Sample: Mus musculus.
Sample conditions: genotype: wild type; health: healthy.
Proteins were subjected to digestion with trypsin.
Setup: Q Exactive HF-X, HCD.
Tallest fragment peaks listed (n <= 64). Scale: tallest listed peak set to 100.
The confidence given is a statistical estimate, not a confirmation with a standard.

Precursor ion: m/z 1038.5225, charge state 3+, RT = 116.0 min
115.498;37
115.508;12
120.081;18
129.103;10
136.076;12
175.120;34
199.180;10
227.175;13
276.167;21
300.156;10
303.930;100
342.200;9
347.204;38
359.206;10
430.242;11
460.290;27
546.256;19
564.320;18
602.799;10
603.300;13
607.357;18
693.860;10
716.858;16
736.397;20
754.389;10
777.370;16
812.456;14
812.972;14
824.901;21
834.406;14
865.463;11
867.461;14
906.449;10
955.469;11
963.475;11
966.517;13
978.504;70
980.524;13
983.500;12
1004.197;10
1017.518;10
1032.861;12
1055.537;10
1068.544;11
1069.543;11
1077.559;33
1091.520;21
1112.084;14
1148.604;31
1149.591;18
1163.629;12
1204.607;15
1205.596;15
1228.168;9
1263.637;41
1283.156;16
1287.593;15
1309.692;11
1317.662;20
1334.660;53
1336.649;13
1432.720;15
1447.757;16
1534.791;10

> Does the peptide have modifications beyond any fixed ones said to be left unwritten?
No modifications to list.

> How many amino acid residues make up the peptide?
29 residues long.

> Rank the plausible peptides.
TTRAPSYGAGELLDFSLADAVNQEFLATR, 99%

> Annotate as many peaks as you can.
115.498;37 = ?
115.508;12 = ?
120.081;18 = F immonium
129.103;10 = ?
136.076;12 = Y immonium
175.120;34 = y1
199.180;10 = int(LL-CO)
227.175;13 = int(LL)
276.167;21 = y2
300.156;10 = int(GEL)
303.930;100 = ?
342.200;9 = int(LLD)
347.204;38 = y3
359.206;10 = b3
430.242;11 = b4
460.290;27 = y4
546.256;19 = b11 2+
564.320;18 = ?
602.799;10 = b12 2+
603.300;13 = b12 2+ isotope
607.357;18 = y5
693.860;10 = ?
716.858;16 = b14 2+
736.397;20 = y6
754.389;10 = ?
777.370;16 = ?
812.456;14 = ?
812.972;14 = ?
824.901;21 = b16-H2O 2+
834.406;14 = b8
865.463;11 = ?
867.461;14 = ?
906.449;10 = ?
955.469;11 = y17 2+
963.475;11 = ?
966.517;13 = ?
978.504;70 = y8
980.524;13 = ?
983.500;12 = b19 2+
1004.197;10 = ?
1017.518;10 = ?
1032.861;12 = prec-NH3 3+
1055.537;10 = ?
1068.544;11 = b21 2+
1069.543;11 = ?
1077.559;33 = y9
1091.520;21 = b11
1112.084;14 = ?
1148.604;31 = y10
1149.591;18 = ?
1163.629;12 = ?
1204.607;15 = b12
1205.596;15 = ?
1228.168;9 = ?
1263.637;41 = y11
1283.156;16 = ?
1287.593;15 = ?
1309.692;11 = ?
1317.662;20 = b13
1334.660;53 = y12
1336.649;13 = ?
1432.720;15 = b14
1447.757;16 = y13
1534.791;10 = y14

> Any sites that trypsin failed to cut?
Missed sites: 1, after R3.

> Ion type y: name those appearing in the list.
y1, y2, y3, y4, y5, y6, y8, y9, y10, y11, y12, y13, y14 and y17.